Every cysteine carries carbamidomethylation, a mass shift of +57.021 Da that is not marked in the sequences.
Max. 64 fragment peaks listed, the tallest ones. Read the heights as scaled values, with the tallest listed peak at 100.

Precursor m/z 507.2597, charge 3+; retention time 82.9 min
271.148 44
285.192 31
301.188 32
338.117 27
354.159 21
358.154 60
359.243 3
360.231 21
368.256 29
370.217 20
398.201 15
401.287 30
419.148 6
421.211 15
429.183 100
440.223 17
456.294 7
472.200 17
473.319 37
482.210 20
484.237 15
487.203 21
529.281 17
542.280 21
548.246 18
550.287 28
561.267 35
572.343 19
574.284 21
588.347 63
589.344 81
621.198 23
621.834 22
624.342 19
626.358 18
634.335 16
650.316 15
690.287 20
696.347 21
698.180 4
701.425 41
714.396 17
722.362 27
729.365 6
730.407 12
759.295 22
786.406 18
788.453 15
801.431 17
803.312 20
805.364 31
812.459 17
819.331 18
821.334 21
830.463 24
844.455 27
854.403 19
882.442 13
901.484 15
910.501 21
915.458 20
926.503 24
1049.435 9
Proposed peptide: HGYAFNELDLGKR
How sure: 99%
Precursor mass error: -0.4 ppm
Matched intensity: 30%
Cleavages seen: 7 of 12
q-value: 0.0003
Organism: Escherichia coli
Neutral mass: 1518.757 Da
Order not fixed by the main ion series: H1-Y3, F5-N6, G11-R13
Peak labels:
271.148 44 ?
285.192 31 ?
301.188 32 ?
338.117 27 ?
354.159 21 ?
358.154 60 b3
359.243 3 ?
360.231 21 y3
368.256 29 ?
370.217 20 ?
398.201 15 ?
401.287 30 ?
419.148 6 ?
421.211 15 ?
429.183 100 b4
440.223 17 ?
456.294 7 y4-17
472.200 17 int NELD
473.319 37 y4
482.210 20 ?
484.237 15 ?
487.203 21 ?
529.281 17 ?
542.280 21 ?
548.246 18 ?
550.287 28 ?
561.267 35 ?
572.343 19 ?
574.284 21 ?
588.347 63 y5
589.344 81 ?
621.198 23 ?
621.834 22 ?
624.342 19 ?
626.358 18 ?
634.335 16 ?
650.316 15 ?
690.287 20 b6
696.347 21 ?
698.180 4 ?
701.425 41 y6
714.396 17 ?
722.362 27 ?
729.365 6 ?
730.407 12 ?
759.295 22 ?
786.406 18 ?
788.453 15 ?
801.431 17 ?
803.312 20 ?
805.364 31 ?
812.459 17 y7-18
819.331 18 b7
821.334 21 ?
830.463 24 y7
844.455 27 ?
854.403 19 ?
882.442 13 ?
901.484 15 ?
910.501 21 ?
915.458 20 ?
926.503 24 y8-18
1049.435 9 ?

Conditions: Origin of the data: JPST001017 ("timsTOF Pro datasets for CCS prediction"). Species of origin: Escherichia coli. Tryptic digest of Escherichia coli proteins was fractionated by strong cation exchange (SCX) StageTips and measured on a trapped ion mobility instrument. The data serve to test a model that predicts peptide collision cross section (CCS) values. Sample conditions: run type: fraction series; extract: tryptic digest, SCX StageTip fractionation; fraction: SCX fraction 1. For digestion, trypsin was used. Data were collected on timsTOF Pro.